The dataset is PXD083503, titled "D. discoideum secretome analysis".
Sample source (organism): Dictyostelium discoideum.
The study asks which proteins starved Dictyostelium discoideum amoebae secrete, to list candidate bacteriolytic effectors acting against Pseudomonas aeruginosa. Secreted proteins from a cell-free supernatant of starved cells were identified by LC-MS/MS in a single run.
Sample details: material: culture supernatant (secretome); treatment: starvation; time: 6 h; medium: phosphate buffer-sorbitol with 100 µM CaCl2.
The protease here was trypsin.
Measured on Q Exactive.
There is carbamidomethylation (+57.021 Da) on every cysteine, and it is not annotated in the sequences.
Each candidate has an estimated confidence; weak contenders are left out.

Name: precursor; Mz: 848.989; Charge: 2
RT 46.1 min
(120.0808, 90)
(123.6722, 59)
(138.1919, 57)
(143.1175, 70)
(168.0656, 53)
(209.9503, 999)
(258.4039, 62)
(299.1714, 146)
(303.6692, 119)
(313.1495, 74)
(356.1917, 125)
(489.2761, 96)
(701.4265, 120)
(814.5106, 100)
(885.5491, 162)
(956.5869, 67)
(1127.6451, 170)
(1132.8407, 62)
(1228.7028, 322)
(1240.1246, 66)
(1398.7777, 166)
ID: AVQGITGNAAIVISNIR (confidence 0.99)
Mods: none
Elemental formula: C73H129N23O23
Cleavages seen: 9 of 16
Protein: L,D-TPase catalytic domain-containing protein (DDB_G0279747, Q54WD2)
Taxon: Dictyostelium discoideum
Order taken from the database: A1-Q3, G7-N8, V12-I13, S14-R17
Ions assigned:
(120.0808, 90) (?)
(123.6722, 59) (?)
(138.1919, 57) (?)
(143.1175, 70) (a2)
(168.0656, 53) (?)
(209.9503, 999) (?)
(258.4039, 62) (?)
(299.1714, 146) (b3)
(303.6692, 119) (?)
(313.1495, 74) (?)
(356.1917, 125) (b4)
(489.2761, 96) (y4)
(701.4265, 120) (y6)
(814.5106, 100) (y7)
(885.5491, 162) (y8)
(956.5869, 67) (y9)
(1127.6451, 170) (y11)
(1132.8407, 62) (?)
(1228.7028, 322) (y12)
(1240.1246, 66) (?)
(1398.7777, 166) (?)